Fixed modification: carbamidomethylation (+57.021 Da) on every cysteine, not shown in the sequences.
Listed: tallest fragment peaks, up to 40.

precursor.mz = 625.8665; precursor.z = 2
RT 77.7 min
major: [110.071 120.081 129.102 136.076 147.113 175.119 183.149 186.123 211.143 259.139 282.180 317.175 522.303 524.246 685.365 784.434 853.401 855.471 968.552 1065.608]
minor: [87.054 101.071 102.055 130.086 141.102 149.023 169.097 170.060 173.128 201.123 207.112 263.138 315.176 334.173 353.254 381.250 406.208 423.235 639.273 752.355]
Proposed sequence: GKPLAVYVFTR [very strong, 99%]
Modifications: none | Molecular formula: C60H95N15O14 | Calculated mass: 1249.7183 Da | Mass error: +0.1 ppm | Matched intensity: 69% | Protein: Aldehyde dehydrogenase (A0A3Q0KTF3) | Protein positions: 363-373 | Organism: Schistosoma mansoni | Precursor neutral mass: 1249.718 Da
Assigned peaks: y1 175.119, y3 423.235, y4 522.303, y5 685.365, y6 784.434, y7 855.471, y8 968.552, y9 1065.608, b2 186.123, y2-NH3 259.139, y3-NH3 406.208, b2-NH3 169.097, internal PL-CO 183.149, internal PL 211.143, internal VY 263.138, internal PLA 282.180, internal AVY 334.173, internal PLAV 381.250, immonium F 120.081, immonium Y 136.076

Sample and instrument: Sampled organism(s): Schistosoma mansoni. The sample: material: male head; time: adult, 45 days after mouse infection; sex: male. The proteins had been digested by trypsin.